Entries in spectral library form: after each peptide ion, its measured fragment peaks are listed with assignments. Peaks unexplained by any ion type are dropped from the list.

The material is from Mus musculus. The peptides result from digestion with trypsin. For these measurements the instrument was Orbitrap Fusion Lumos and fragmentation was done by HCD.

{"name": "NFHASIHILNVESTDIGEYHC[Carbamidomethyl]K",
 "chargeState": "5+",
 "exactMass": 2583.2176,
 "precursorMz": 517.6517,
 "mz_values": [171.076, 189.087, 201.123, 217.081, 234.123, 286.102, 304.114, 307.143, 397.168, 399.178, 404.197, 444.202, 453.710, 460.740, 487.192, 511.222, 561.746, 565.790, 574.302, 605.264, 607.265, 623.835, 660.780, 688.355, 736.309, 793.325, 807.384, 906.414, 920.470, 1021.439],
 "intensity_values": [68, 63, 165, 46, 83, 115, 166, 181, 120, 77, 421, 108, 166, 301, 44, 151, 85, 72, 999, 302, 197, 304, 63, 54, 86, 831, 176, 182, 64, 175],
 "ann": ["int ST-H2O", "int ST", "int SI", "int ES", "a2", "int STD-H2O", "int STD", "y2", "y6(2+)", "b3", "b7(2+)", "y3", "y7(2+)", "b8(2+)", "int GEYH", "y8(2+)", "y9(2+)", "b10-NH3(2+)", "b10(2+)", "y10(2+)", "y4", "b11(2+)", "y11-H2O(2+)", "b12(2+)", "y5", "y6", "b7", "y7", "b8", "y8"]}
Chance of being right: 99%

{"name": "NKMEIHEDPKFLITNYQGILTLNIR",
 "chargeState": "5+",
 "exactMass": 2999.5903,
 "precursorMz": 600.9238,
 "mz_values": [175.118, 187.143, 215.138, 226.118, 402.246, 499.224, 515.332, 604.312, 616.378, 658.669, 701.359, 711.452, 720.364, 729.463, 741.881, 798.421, 842.552, 848.945, 881.561, 897.458, 899.565, 905.965, 987.493, 997.439, 1071.518, 1080.024],
 "intensity_values": [47, 70, 50, 44, 198, 178, 323, 94, 815, 93, 49, 102, 112, 999, 49, 74, 49, 52, 65, 73, 246, 172, 83, 212, 48, 130],
 "ann": ["y1", "int IT-CO", "int IT", "b2-NH3", "y3", "b8(2+)", "y4", "b15(3+)", "y5", "b16(3+)", "b17(3+)", "y6-H2O", "b18(3+)", "y6", "b12(2+)", "b13(2+)", "y7", "b14(2+)", "y8-H2O", "b15-NH3(2+)", "y8", "b15(2+)", "b16(2+)", "b8", "b18-NH3(2+)", "b18(2+)"]}
Chance of being right: 99%